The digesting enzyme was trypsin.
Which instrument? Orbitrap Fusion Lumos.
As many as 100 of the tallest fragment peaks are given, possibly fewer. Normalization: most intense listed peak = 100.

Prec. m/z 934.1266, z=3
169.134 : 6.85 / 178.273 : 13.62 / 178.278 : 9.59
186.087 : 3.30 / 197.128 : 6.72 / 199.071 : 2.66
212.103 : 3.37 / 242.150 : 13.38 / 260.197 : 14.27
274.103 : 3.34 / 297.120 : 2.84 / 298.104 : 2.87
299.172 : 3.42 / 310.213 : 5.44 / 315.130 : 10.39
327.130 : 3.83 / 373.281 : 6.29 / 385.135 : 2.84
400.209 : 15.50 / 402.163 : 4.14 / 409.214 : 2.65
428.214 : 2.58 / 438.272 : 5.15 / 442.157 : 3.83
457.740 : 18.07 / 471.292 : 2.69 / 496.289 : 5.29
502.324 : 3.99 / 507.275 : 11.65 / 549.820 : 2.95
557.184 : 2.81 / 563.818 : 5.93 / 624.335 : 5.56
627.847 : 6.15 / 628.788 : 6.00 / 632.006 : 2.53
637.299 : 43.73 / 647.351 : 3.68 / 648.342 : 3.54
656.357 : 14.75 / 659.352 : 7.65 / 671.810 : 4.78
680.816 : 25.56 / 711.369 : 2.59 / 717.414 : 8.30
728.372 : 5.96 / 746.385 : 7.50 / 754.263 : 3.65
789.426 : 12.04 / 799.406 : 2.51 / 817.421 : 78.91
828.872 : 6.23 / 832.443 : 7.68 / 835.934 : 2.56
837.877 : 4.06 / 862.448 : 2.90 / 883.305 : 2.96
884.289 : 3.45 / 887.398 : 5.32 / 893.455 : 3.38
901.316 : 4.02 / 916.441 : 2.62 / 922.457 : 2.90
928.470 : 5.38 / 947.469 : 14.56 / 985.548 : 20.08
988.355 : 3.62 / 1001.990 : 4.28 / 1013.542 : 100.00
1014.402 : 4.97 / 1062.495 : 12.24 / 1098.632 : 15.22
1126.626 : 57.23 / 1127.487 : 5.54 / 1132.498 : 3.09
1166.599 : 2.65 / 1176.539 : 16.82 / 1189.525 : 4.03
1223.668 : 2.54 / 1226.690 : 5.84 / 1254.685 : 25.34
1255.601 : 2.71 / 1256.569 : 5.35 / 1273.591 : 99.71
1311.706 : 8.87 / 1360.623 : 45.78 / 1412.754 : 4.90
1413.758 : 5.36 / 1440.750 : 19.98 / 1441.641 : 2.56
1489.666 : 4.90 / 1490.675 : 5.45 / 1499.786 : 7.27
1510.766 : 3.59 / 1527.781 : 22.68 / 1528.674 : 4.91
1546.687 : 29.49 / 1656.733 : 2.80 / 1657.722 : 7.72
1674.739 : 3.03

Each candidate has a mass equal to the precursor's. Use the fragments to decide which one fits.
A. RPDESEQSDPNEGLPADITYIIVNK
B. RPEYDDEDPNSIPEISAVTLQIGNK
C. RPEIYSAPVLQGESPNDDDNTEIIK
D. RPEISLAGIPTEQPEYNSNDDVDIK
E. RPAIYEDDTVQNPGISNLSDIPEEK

Select C (RPEIYSAPVLQGESPNDDDNTEIIK). The number of matched b and y ions is 0 for A, 2 for B, 32 for C, 2 for D and 0 for E.

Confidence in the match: 0.99
Peak labels: b9 = 1013.542; y11 = 1273.591; b7 = 817.421; b10 = 1126.626; y12 = 1360.623; y11²⁺ = 637.299; y14 = 1546.687; y12²⁺ = 680.816; b11 = 1254.685; b14 = 1527.781; a9 = 985.548; b13 = 1440.750; b8²⁺ = 457.740; y10 = 1176.539; b7-H2O²⁺ = 400.209; a10 = 1098.632; b12²⁺ = 656.357; y8 = 947.469; y2 = 260.197; int. LQ = 242.150; y9 = 1062.495; a7 = 789.426; b9²⁺ = 507.275; int. QGE = 315.130; b12 = 1311.706; y6 = 717.414; y15-NH3 = 1657.722; y7 = 832.443; b5 = 659.352; b6 = 746.385; a14 = 1499.786; int. PV-CO = 169.134; int. PV = 197.128; y3 = 373.281; y15-H2O²⁺ = 828.872; b11²⁺ = 627.847; y11-NH3²⁺ = 628.788; b6-H2O = 728.372; b10²⁺ = 563.818; a11 = 1226.690; int. PVLQGE = 624.335; y13+i = 1490.675; int. PVL = 310.213; a13+i = 1413.758; y11-NH3 = 1256.569; b4 = 496.289; int. PVLQ = 438.272; y14-H2O = 1528.674; a13 = 1412.754; y13 = 1489.666; y12-H2O²⁺ = 671.810; int. QGES = 402.163; y15²⁺ = 837.877; y4 = 502.324; int. PND = 327.130; int. PNDD = 442.157; b12-H2O²⁺ = 647.351; b14-NH3 = 1510.766; int. LQG = 299.172; int. PN = 212.103; int. GES = 274.103; int. QG = 186.087; y15 = 1674.739; int. QGE-H2O = 297.120; int. PNDDD = 557.184; y15-H2O = 1656.733; b7²⁺ = 409.214; int. LQGE = 428.214; b7-H2O = 799.406